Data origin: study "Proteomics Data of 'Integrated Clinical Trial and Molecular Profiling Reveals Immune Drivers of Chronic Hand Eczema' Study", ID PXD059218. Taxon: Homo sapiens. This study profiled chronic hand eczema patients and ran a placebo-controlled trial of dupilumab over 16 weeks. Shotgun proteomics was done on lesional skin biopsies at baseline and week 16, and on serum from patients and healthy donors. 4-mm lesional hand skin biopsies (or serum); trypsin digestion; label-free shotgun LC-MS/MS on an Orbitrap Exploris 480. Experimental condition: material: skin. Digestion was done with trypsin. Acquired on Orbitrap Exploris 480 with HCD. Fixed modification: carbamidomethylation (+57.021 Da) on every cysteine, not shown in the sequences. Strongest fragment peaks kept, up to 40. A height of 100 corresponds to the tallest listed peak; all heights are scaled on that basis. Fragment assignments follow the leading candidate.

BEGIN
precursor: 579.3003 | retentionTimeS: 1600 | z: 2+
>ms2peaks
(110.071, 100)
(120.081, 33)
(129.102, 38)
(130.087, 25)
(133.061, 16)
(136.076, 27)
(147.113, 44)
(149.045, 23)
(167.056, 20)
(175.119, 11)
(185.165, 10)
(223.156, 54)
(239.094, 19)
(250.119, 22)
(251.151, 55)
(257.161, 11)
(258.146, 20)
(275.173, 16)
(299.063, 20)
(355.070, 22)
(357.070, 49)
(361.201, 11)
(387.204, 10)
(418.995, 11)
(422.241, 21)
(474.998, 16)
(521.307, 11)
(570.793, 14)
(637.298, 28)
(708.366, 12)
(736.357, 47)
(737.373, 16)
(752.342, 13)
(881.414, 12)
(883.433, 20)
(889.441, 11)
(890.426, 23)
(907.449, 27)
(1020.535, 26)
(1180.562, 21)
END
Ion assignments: y1 +K at 147.113; y2 +Q at 275.173; y3 +F at 422.241; y4 +V at 521.307; y7 +QEE at 907.449; y8 +L at 1020.535; b2 +HL at 251.151; b5 +QEE at 637.298; b6 +V at 736.357; b7 +F at 883.433; y1-H2O at 129.102; y1-NH3 at 130.087; y2-H2O at 257.161; y2-NH3 at 258.146; y7-H2O at 889.441; y7-NH3 at 890.426; b3-H2O at 361.201; a2 at 223.156; a6 at 708.366; parent-NH3²⁺ at 570.793; imm. H at 110.071; imm. F at 120.081
Likeliest peptide: HLQEEVFQK, probability 99%
Modifications: none | Molecular formula: C52H80N14O16 | Precursor error: -1.4 ppm | Matched intensity: 66% | Bonds covered: 6 of 8 | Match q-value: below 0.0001 | Source protein: Gasdermin-C (GSDMC, Q9BYG8) | Position in protein: 318-326 | Organism: Homo sapiens | Order not fixed by the main ion series: Q3-E5